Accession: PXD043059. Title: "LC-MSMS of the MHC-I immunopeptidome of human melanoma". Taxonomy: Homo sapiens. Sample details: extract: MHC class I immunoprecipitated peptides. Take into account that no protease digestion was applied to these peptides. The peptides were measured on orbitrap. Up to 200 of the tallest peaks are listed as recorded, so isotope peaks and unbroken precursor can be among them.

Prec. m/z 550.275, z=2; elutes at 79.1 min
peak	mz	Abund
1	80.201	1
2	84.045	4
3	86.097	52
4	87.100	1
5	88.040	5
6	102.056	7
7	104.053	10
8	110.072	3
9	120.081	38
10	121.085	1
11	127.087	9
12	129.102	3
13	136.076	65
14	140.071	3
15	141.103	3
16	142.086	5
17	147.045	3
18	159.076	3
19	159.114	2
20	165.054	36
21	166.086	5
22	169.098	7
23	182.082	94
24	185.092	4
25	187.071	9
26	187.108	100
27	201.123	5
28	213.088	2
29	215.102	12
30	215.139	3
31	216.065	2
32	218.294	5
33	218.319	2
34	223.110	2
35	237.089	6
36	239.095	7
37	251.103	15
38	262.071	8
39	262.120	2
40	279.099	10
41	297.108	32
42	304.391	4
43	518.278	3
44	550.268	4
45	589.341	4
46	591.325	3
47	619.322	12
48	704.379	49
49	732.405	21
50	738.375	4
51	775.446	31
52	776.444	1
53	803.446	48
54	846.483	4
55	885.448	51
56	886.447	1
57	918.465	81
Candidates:
* DVFRTIADY: 0.99
Elemental formula: C50H74N12O16; Monoisotopic mass: 1098.5346 Da; Share of listed intensity explained: 75%; Cleavages seen: 7 of 8; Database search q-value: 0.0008; Species: Homo sapiens; Measured neutral mass: 1098.535 Da; Order not fixed by the main ion series: D1-V2
What each peak is: 182.08 y(1), 297.11 y(2), 738.38 y(6), 885.45 y(7), 215.10 b(2), 518.28 b(4), 619.32 b(5), 732.41 b(6), 803.45 b(7), 918.47 b(8), 279.10 y(2)-18, 88.04 a(1), 187.11 a(2), 591.33 a(5), 775.45 a(7), 159.08 int(AD-28), 187.07 int(AD), 215.14 int(TI), 86.10 immonium L/I, 120.08 immonium F, 136.08 immonium Y, 87.10 immonium L/I 13C, 121.09 immonium F 13C, 776.44 a(7) 13C, 886.45 y(7) 13C